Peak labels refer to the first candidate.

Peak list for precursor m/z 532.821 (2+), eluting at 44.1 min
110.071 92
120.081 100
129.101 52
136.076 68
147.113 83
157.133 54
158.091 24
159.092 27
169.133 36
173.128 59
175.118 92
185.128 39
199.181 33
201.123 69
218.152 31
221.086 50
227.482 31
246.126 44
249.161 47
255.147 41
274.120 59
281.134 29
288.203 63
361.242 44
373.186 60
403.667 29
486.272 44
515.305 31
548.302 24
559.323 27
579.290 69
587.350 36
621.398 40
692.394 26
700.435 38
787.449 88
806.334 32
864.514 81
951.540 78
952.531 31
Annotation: 147.113 (y1), 361.242 (y3), 621.398 (y5), 864.514 (y8), 951.540 (y9), 201.123 (b2), 129.101 (y1-H2O), 787.449 (b8-H2O), 173.128 (a2), 120.081 (F immonium)
Likeliest peptide: LSGSVFITLK
Match probability: 99%
PTMs: none
Molecular formula: C50H85N11O14
Calculated mass: 1063.6277 Da
Share of listed intensity explained: 35%
Bonds covered: 5 of 9
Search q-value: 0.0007
Protein's organism: Bos taurus
Observed mass: 1063.627 Da
Stretches of unproven order: G3-V5, F6-I7, T8-L9

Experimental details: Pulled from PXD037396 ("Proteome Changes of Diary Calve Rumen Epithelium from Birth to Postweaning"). In terms of species, the sample is from Bos taurus. Recorded for this sample: strain: Holstein; material: rumen epithelium. The proteins had been digested by trypsin. The measurements used Q Exactive HF as the mass spectrometer and HCD for fragmentation.